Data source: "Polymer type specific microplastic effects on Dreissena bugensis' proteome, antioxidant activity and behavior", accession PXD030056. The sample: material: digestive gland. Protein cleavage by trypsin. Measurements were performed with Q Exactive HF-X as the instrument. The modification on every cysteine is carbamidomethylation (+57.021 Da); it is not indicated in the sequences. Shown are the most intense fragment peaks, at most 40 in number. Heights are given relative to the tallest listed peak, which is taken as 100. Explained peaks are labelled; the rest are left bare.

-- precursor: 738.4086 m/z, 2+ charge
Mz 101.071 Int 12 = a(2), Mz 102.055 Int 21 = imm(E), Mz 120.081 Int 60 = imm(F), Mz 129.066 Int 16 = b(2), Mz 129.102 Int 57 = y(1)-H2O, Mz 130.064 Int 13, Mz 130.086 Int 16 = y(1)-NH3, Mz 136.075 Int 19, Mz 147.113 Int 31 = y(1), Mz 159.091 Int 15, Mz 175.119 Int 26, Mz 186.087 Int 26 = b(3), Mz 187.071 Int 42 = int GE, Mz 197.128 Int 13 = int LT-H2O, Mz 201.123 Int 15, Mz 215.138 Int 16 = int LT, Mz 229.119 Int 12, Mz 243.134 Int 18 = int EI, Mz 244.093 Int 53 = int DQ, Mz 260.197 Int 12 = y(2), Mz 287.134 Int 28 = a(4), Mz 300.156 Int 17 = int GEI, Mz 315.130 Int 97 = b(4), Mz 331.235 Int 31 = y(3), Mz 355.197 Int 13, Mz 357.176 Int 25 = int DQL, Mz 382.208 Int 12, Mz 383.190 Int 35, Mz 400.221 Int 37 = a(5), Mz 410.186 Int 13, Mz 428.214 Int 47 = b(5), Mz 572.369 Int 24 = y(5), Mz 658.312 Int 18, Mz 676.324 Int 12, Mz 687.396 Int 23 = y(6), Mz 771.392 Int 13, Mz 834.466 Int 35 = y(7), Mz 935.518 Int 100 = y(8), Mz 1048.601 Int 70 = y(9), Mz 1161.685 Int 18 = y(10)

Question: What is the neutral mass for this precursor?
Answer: 1474.803 Da, the result of (m/z minus 1.00728) times 2.

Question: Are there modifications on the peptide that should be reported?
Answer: No, nothing to report.

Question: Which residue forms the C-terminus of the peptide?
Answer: Lysine, written K.

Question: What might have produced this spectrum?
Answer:
1. AGGEILTFDQLALK: 99%

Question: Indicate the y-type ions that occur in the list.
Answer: y1, y2, y3, y5, y6, y7, y8, y9 and y10.

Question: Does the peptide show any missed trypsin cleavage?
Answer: Missed sites: 0.

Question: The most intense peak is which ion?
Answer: The ion observed at m/z 935.518 is y(8). It represents the last 8 residues (TFDQLALK), charge 1+.

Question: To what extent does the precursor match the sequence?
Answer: The expected m/z is 738.4088, making the error -0.3 ppm.